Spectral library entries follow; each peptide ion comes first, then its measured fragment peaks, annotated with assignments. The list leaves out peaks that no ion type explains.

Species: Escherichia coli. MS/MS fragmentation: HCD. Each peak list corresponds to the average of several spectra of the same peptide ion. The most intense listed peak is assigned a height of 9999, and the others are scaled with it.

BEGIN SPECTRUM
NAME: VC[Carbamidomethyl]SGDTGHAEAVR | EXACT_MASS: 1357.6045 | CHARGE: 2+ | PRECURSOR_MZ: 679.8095
ProductMz,int,assignment
133.043,890,Imm-C(cam)
158.092,312,y1-NH3
175.119,2685,y1
232.111,1717,a2
248.071,504,int(C[Carbamidomethyl]S)
260.107,3401,b2
274.187,701,y2
345.224,1896,y3
420.118,1035,int(C[Carbamidomethyl]SGD)
420.720,1118,y8^2
474.267,1401,y4
506.746,1006,y10^2
541.256,960,y11-H2O^2
545.304,3134,y5
550.260,2258,y11^2
621.267,1041,y12-H2O^2
621.767,1677,y12-NH3^2
630.275,4072,y12^2
682.364,1582,y6
739.388,3073,y7
840.433,4707,y8
955.461,1345,y9
1012.479,2900,y10
1081.508,688,y11-H2O
1082.494,533,y11-NH3
1099.511,9999,y11
END SPECTRUM
P(correct): 0.99